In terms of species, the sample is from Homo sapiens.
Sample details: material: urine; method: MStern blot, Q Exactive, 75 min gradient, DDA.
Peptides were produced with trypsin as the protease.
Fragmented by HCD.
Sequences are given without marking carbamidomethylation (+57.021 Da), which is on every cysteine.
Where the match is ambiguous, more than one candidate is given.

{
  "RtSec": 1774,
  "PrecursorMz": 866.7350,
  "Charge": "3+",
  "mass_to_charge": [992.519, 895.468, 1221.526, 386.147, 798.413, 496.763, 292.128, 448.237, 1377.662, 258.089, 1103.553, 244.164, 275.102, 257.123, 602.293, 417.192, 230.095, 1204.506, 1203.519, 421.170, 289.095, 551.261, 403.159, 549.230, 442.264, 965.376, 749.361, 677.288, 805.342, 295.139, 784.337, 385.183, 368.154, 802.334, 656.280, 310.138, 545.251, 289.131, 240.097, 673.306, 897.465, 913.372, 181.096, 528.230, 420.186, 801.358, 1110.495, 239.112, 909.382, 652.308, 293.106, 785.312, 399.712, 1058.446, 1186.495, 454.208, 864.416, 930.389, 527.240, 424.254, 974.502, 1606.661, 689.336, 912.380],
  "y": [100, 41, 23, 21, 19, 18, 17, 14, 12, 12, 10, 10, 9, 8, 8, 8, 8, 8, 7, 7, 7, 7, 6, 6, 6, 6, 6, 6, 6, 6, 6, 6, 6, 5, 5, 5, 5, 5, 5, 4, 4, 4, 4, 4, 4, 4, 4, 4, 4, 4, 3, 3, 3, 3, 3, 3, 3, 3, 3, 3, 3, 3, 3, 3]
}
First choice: [+42.0106]-SYQQQQCKQPCQPPPVCPTPK
Assignment confidence: 0.99
Formula: C110H172N32O35S3; Calculated mass: 2597.1825 Da; Explained intensity: 81%; Bond coverage: 12 of 20; Residues whose order the peaks leave open: S1-Q3, K8-Q9, P10-Q12, P15-V16, P18-T19, P20-K21
Labelled peaks: 230.095 (internal-PC-CO); 244.164 (y(2)); 257.123 (internal-QQ); 258.089 (internal-PC); 275.102 (b(2)-H2O); 289.095 (internal-QC); 289.131 (internal-CK); 292.128 (internal-YQ); 385.183 (internal-QQQ); 386.147 (internal-QPC); 399.712 (y(7)(2+)); 403.159 (b(3)-H2O); 417.192 (internal-QCK); 420.186 (internal-YQQ); 421.170 (b(3)); 424.254 (y(4)-H2O); 442.264 (y(4)); 448.237 (y(8)(2+)); 454.208 (internal-PPVC); 496.763 (y(9)(2+)); 545.251 (internal-QQCK); 549.230 (b(4)); 551.261 (internal-PPPVC); 602.293 (y(5)); 652.308 (internal-PPVCPT); 677.288 (b(5)); 689.336 (y(12)(2+)); 798.413 (y(7)); 805.342 (b(6)); 895.468 (y(8)); 965.376 (b(7)); 974.502 (y(9)-H2O); 992.519 (y(9)); 1103.553 (y(10)-NH3); 1203.519 (b(9)-H2O); 1204.506 (b(9)-NH3); 1221.526 (b(9)); 1377.662 (y(12)); 1606.661 (b(12))